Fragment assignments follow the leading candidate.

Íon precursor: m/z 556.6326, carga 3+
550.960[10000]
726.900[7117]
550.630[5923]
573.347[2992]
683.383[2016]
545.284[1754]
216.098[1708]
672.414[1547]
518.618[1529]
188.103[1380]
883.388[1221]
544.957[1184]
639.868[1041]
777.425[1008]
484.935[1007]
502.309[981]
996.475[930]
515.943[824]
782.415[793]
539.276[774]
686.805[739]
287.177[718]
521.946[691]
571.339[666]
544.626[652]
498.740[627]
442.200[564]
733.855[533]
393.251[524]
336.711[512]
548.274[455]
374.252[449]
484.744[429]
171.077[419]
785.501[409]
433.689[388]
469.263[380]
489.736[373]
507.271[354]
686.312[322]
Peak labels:
y3	374.25
y4	502.31
y5	573.35
y5^2	287.18
y6	672.41
y6^2	336.71
y7	785.50
y7^2	393.25
y10^2	571.34
y11^2	639.87
y12^2	683.38
y13^2	726.90
y13^3	484.94
y14^2	777.43
y14^3	518.62
b2	216.10
b8	883.39
b8^2	442.20
b9	996.48
b9^2	498.74
b10^2	548.27
b8-NH3^2	433.69
b9-H2O^2	489.74
a2	188.10
parent-H2O^3	550.63
parent-NH3^3	550.96
Candidates, best first: {"NTSSHVQELVAQKAR": "99%"}
Mods: none | Error: +0.5 ppm | Explained intensity: 82% | Order not fixed by the main ion series: V6-E8, K13-R15

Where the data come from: Fragment ions were generated by HCD. The peptides are synthetic standards.